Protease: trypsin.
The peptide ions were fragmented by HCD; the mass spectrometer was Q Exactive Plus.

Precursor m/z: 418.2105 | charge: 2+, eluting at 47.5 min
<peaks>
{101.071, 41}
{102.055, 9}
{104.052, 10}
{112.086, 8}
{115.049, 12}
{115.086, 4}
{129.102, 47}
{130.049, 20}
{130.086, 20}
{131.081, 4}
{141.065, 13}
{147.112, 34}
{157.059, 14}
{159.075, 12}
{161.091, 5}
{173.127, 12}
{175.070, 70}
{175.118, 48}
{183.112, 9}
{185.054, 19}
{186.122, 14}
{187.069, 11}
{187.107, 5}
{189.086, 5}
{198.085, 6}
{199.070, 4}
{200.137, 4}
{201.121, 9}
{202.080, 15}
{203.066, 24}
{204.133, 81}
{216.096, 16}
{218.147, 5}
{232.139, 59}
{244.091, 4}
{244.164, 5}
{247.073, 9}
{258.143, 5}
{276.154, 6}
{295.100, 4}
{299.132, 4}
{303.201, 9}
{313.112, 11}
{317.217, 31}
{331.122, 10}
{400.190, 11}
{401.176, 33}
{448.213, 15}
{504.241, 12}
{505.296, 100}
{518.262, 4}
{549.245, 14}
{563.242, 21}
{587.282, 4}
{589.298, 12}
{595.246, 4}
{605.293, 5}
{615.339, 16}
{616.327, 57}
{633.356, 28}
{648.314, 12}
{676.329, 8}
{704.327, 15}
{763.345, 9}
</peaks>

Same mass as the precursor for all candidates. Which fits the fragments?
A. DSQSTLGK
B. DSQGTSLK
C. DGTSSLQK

A: DSQSTLGK.

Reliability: firm, 99%
Peaks accounted for:
y1 147.112
y2 204.133
y3 317.217
y5 505.296
y6 633.356
b2 203.066
b3 331.122
y1-18 129.102
y1-17 130.086
y2-18 186.122
y2-17 187.107
y4-17^2 201.121
y6-18 615.339
y6-17 616.327
b2-18 185.054
b3-18 313.112
a2 175.070
int(ST-28) 161.091
int(ST) 189.086
int(SQ-18) 198.085
int(SQ) 216.096
immonium Q 101.071